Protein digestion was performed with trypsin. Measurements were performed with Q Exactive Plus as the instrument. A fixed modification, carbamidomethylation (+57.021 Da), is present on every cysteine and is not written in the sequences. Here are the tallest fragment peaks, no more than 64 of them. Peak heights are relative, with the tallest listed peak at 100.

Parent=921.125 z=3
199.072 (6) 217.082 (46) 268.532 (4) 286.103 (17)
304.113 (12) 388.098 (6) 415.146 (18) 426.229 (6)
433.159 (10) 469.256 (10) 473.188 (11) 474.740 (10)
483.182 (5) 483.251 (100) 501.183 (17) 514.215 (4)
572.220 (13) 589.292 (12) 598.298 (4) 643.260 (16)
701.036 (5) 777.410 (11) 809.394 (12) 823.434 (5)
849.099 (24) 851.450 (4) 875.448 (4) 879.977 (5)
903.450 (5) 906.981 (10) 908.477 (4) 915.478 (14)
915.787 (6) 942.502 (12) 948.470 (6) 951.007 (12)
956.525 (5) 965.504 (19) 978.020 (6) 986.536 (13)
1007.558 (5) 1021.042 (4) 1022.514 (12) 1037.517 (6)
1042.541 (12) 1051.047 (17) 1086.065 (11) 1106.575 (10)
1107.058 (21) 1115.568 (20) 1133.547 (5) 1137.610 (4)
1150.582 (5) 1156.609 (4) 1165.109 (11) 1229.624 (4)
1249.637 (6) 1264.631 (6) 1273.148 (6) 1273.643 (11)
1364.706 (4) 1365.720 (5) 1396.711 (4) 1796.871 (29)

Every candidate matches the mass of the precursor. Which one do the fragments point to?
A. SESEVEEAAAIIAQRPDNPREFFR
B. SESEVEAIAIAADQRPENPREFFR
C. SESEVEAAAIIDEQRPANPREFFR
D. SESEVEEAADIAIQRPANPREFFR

The peptide is SESEVEEAAAIIAQRPDNPREFFR (A).

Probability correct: 99%
Peaks accounted for: b2-H2O (199.072) | b2 (217.082) | b3-H2O (286.103) | b3 (304.113) | b4-H2O (415.146) | y6++ (426.229) | b4 (433.159) | y3 (469.256) | y7-NH3++ (474.740) | y7++ (483.251) | b5-H2O (514.215) | y9++ (589.292) | y4 (598.298) | b6-H2O (643.260) | y13++ (823.434) | y22+++ (849.099) | y6 (851.450) | y14++ (879.977) | y15-NH3++ (906.981) | y15++ (915.478) | y16-NH3++ (942.502) | y7-NH3 (948.470) | y16++ (951.007) | y7 (965.504) | y17-NH3++ (978.020) | y17++ (986.536) | y18-NH3++ (1042.541) | y18++ (1051.047) | y19-H2O++ (1106.575) | y19-NH3++ (1107.058) | y19++ (1115.568) | y20-NH3++ (1156.609) | y20++ (1165.109) | y21++ (1229.624) | y22-NH3++ (1264.631) | y22++ (1273.148) | y22++ isotope (1273.643) | b17 (1796.871)